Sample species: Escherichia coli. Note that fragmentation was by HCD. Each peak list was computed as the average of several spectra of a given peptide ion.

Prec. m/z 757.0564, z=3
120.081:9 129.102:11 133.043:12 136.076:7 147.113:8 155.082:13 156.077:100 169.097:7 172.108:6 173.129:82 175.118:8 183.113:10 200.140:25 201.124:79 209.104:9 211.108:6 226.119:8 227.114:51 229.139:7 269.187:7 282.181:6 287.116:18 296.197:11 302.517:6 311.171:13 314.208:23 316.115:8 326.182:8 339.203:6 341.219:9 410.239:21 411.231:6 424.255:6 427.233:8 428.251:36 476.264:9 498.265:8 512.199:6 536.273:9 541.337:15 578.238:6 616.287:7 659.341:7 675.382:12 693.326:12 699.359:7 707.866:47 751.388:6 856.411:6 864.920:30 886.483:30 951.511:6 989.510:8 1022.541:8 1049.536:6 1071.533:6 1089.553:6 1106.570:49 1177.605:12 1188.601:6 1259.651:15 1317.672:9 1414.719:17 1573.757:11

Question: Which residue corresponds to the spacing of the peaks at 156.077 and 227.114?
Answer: They sit 71.037 apart, and that matches alanine (A) (residue mass 71.037).

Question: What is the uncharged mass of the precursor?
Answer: Applying (m/z − 1.00728) × 3 yields 2268.147 Da.

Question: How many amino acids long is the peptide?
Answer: Length: 21 residues.

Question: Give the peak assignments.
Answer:
156.077,y1 +H
227.114,y2 +A
326.182,y3 +V
427.233,y4 +T
498.265,y5 +A
1106.570,y10
1317.672,y12 +PN
659.341,y12(2+)
1414.719,y13 +P
707.866,y13(2+)
864.920,y16(2+) +PGC[Carbamidomethyl]
201.124,b2 +TV
314.208,b3 +I
428.251,b4 +N
541.337,b5 +I
1049.536,b10
699.359,b13(2+) +NPH
209.104,y2-H2O
1089.553,y10-NH3
856.411,y16-NH3(2+)
183.113,b2-H2O
296.197,b3-H2O
410.239,b4-H2O
411.231,b4-NH3
173.129,a2
751.388,prec-NH3(3+)
155.082,internal-PG
341.219,internal-INI
120.081,imm. F
133.043,imm. C(cam)

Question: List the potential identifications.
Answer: TVINIPGC[Carbamidomethyl]PPNPHNFLATVAH, confident, 99%

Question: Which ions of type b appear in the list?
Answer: b2, b3, b4, b5, b10 and b13.

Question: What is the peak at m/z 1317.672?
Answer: m/z 1317.672, ion y12, the last 12 residues (PNPHNFLATVAH), charge 1+.

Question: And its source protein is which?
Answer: Hydrogenase-2 small chain (hybO, P69741), residues 184 to 204.